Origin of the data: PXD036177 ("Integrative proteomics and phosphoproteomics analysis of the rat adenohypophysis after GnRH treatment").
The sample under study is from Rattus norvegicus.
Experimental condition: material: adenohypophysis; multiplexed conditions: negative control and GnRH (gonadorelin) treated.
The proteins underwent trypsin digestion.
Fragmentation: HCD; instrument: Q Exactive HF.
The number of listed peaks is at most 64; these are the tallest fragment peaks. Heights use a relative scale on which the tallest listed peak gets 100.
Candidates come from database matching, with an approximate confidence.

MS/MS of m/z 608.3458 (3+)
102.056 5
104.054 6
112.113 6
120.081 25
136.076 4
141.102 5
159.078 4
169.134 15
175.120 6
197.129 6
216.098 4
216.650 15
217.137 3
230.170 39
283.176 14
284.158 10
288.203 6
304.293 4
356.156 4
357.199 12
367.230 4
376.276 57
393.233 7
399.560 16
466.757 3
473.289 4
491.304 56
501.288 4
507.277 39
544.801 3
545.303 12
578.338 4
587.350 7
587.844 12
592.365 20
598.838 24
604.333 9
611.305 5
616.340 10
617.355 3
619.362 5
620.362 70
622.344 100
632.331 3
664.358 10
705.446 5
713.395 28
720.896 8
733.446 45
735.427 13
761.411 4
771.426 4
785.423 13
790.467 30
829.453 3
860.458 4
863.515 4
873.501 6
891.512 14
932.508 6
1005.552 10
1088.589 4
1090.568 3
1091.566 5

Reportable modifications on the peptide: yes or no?
Yes. Modification entry: a TMT 6/10/11-plex tag on the N-terminus, dehydration on T8 and a TMT 6/10/11-plex tag on K12.

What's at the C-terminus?
K = lysine.

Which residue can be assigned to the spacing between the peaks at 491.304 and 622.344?
Between the peaks lies a gap of 131.040, matching methionine (M), for which the residue mass is 131.040.

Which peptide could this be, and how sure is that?
#1 (+229.16)-YNILGTNT(-18.01)IMDK(+229.16) (0.90)

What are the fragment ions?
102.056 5 ?
104.054 6 immonium M
112.113 6 ?
120.081 25 ?
136.076 4 immonium Y
141.102 5 ?
159.078 4 internal GT
169.134 15 internal T(-18.01)I-CO
175.120 6 ?
197.129 6 internal T(-18.01)I
216.098 4 internal TN
216.650 15 ?
217.137 3 ?
230.170 39 intact tag
283.176 14 ?
284.158 10 ?
288.203 6 ?
304.293 4 ?
356.156 4 internal GTNT(-18.01)
357.199 12 ?
367.230 4 ?
376.276 57 y1
393.233 7 b1
399.560 16 ?
466.757 3 y6²⁺
473.289 4 y2-H2O
491.304 56 y2
501.288 4 ?
507.277 39 b2
544.801 3 ?
545.303 12 ?
578.338 4 ?
587.350 7 ?
587.844 12 ?
592.365 20 a3
598.838 24 ?
604.333 9 y3-H2O
611.305 5 ?
616.340 10 ?
617.355 3 ?
619.362 5 ?
620.362 70 b3
622.344 100 y3
632.331 3 ?
664.358 10 ?
705.446 5 a4
713.395 28 ?
720.896 8 ?
733.446 45 b4
735.427 13 y4
761.411 4 ?
771.426 4 ?
785.423 13 ?
790.467 30 b5
829.453 3 ?
860.458 4 ?
863.515 4 a6
873.501 6 b6-H2O
891.512 14 b6
932.508 6 y6
1005.552 10 b7
1088.589 4 b8
1090.568 3 y8
1091.566 5 ?